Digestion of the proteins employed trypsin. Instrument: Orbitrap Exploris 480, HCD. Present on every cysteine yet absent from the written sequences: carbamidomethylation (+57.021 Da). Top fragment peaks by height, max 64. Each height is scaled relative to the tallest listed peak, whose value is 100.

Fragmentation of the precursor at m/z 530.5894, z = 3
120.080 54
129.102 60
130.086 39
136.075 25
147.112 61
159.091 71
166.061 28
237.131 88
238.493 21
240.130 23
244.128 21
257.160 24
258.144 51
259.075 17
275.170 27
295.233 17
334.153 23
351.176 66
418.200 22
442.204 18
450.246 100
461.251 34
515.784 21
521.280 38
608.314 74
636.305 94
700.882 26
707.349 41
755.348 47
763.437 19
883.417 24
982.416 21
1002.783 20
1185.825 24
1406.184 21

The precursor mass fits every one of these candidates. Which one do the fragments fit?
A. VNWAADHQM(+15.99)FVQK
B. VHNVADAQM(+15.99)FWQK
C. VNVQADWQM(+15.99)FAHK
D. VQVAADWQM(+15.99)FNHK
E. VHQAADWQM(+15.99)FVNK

B

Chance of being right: 0.99
What each peak is: 147.112 y1, 275.170 y2, 461.251 y3, 608.314 y4, 755.348 y5, 883.417 y6, 442.204 y6++, 237.131 b2, 351.176 b3, 450.246 b4, 521.280 b5, 636.305 b6, 707.349 b7, 418.200 b8++, 129.102 y1-H2O, 130.086 y1-NH3, 257.160 y2-H2O, 258.144 y2-NH3, 334.153 b3-NH3, 120.080 immonium F, 159.091 immonium W